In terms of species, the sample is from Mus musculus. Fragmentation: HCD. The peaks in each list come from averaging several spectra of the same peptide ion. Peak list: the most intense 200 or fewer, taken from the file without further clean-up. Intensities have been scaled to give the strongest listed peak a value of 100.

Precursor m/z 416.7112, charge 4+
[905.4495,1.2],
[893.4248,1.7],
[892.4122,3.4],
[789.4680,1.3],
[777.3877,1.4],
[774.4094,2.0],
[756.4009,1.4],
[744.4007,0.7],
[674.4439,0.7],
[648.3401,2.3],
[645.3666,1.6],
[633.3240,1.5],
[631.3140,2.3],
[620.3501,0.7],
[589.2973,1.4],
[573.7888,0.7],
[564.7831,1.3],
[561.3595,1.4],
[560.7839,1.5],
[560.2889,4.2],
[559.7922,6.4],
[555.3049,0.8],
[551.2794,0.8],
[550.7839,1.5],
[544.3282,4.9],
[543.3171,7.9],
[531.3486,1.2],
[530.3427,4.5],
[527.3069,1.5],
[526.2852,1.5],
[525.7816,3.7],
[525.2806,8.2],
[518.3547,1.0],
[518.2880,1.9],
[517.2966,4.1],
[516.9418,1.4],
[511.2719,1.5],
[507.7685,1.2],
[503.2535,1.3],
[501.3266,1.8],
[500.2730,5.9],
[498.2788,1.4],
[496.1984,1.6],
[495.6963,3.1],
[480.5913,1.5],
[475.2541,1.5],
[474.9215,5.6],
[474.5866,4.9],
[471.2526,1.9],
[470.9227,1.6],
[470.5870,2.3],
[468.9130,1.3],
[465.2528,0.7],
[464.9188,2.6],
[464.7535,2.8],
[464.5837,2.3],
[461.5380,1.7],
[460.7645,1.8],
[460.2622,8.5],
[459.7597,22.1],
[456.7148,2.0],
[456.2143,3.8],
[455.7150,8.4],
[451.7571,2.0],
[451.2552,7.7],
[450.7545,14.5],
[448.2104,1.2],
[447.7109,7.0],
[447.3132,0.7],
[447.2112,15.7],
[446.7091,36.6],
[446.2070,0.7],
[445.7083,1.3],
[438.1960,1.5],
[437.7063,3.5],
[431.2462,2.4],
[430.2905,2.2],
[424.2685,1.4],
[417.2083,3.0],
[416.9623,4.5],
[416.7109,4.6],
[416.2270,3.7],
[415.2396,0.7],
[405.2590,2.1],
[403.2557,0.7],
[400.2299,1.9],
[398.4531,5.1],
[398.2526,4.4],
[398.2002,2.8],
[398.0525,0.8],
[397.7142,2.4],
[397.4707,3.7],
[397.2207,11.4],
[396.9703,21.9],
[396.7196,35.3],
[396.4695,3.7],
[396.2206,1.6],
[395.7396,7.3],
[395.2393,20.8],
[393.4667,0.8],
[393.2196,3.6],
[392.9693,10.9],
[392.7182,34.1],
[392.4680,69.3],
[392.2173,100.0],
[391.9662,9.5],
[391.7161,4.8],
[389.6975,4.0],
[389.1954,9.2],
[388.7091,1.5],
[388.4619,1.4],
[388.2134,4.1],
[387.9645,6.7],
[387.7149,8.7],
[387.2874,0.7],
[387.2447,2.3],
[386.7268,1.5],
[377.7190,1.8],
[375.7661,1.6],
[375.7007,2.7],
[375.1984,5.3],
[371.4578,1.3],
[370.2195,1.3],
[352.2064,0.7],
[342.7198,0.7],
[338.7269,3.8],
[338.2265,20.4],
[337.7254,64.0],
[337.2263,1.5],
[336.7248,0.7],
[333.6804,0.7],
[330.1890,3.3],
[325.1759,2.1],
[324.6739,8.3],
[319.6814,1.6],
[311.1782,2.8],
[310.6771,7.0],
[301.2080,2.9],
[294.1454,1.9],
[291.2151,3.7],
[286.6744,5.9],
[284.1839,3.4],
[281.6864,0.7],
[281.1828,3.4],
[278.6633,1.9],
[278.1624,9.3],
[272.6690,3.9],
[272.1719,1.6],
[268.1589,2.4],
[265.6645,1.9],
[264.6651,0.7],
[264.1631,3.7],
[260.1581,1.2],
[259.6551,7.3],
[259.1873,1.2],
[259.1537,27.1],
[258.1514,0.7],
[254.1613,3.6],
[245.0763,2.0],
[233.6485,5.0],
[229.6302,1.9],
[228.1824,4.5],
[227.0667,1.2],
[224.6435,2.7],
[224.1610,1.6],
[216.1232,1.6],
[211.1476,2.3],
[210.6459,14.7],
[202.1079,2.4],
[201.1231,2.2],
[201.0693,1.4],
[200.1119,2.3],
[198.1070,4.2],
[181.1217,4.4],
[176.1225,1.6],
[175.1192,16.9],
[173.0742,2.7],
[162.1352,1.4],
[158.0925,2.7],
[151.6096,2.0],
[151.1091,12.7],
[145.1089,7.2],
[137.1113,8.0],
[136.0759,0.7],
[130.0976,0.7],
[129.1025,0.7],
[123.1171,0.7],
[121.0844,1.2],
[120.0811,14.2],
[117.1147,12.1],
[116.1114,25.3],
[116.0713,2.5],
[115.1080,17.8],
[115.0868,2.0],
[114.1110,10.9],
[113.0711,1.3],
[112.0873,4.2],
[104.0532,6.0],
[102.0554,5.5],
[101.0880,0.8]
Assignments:
175.12  y1
447.31  y2
224.16  y2^2
561.36  y3
281.18  y3^2
674.44  y4
337.73  y4^2
789.47  y5
395.24  y5^2
459.76  y6^2
525.28  y7^2
301.21  b1
151.11  b1^2
224.64  b2^2
495.70  b6^2
158.09  y1-17
430.29  y2-17
544.33  y3-17
272.67  y3-17^2
386.73  y5-17^2
450.75  y6-18^2
559.79  y8-98^2
633.32  y9-98^2
517.30  b3-98
259.15  b3-98^2
648.34  b4-98
324.67  b4-98^2
777.39  b5-98
389.20  b5-98^2
892.41  b6-98
446.71  b6-98^2
503.25  b7-98^2
392.22  precursor-98^4
416.71  precursor^4
227.07  ED-18 internal
245.08  ED internal
387.24  NK(itraq4) internal
102.06  E immonium
104.05  M immonium
112.09  R-17 immonium
120.08  F immonium
145.11  cleaved tag
114.11  reporter ion
115.11  reporter ion
116.11  reporter ion
117.11  reporter ion
121.08  F immonium iso1
151.61  b1^2 iso1
176.12  y1 iso1
259.66  b3-98^2 iso1
260.16  b3-98^2 iso2
281.69  y3^2 iso1
325.18  b4-98^2 iso1
338.23  y4^2 iso1
338.73  y4^2 iso2
389.70  b5-98^2 iso1
392.47  precursor-98^4 iso1
392.72  precursor-98^4 iso2
392.97  precursor-98^4 iso3
395.74  y5^2 iso1
416.96  precursor^4 iso1
417.21  precursor^4 iso2
447.21  b6-98^2 iso1
447.71  b6-98^2 iso2
448.21  b6-98^2 iso3
451.26  y6-18^2 iso1
451.76  y6-18^2 iso2
460.26  y6^2 iso1
460.76  y6^2 iso2
496.20  b6^2 iso1
525.78  y7^2 iso1
526.29  y7^2 iso2
560.29  y8-98^2 iso1
560.78  y8-98^2 iso2
893.42  b6-98 iso1
Potential peptides:
1. (itraq4)-RFS(ph)MEDLNK(itraq4)R, 0.99
Calculated monoisotopic mass: 1662.8157 Da; Bonds covered: 9 of 9; Taxon: Mus musculus; Order not shown by the fragments: none